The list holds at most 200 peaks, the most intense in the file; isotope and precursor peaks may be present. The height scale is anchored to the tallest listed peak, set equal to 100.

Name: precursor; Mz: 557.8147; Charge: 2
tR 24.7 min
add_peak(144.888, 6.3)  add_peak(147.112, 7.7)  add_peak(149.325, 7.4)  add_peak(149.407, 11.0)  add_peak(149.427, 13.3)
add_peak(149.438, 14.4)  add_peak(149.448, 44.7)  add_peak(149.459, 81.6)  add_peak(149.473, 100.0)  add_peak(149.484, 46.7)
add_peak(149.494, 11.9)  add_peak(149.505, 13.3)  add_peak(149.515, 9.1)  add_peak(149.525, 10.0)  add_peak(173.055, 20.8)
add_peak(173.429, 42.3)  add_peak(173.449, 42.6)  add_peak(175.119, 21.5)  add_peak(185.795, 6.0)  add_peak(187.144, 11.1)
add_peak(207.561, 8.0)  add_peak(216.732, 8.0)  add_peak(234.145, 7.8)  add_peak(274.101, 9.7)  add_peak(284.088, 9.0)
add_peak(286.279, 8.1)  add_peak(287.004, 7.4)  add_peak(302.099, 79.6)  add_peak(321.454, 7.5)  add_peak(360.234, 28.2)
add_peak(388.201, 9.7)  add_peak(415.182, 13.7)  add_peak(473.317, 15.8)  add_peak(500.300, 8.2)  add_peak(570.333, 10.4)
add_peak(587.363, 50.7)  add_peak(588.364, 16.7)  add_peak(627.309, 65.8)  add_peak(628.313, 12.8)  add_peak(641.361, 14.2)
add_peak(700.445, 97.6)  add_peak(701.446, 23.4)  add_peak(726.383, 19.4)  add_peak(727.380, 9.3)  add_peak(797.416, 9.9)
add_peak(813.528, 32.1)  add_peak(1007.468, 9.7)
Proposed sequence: DGEILNIGKR [99%]
Mods: none
Molecular formula: C47H83N15O16
Mass error: +0.6 ppm
Matched intensity: 39%
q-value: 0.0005
Organism: Clostridioides difficile
What each peak is: [(173.055, "b2"), (175.119, "y1"), (274.101, "a3"), (284.088, "b3-H2O"), (302.099, "b3"), (360.234, "y3"), (415.182, "b4"), (473.317, "y4"), (500.300, "y9^2"), (570.333, "y5-NH3"), (587.363, "y5"), (588.364, "y5+i"), (700.445, "y6"), (701.446, "y6+i"), (813.528, "y7")]

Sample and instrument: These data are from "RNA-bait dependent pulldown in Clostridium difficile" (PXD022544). The sample was prepared from Clostridioides difficile 630. Recorded for this sample: strain: 630; material: cell lysate; extract: RNA-bait pull-down eluate (streptavidin beads). Protein cleavage by trypsin. Mass spectrometer: Orbitrap Fusion. Fragmentation method: HCD.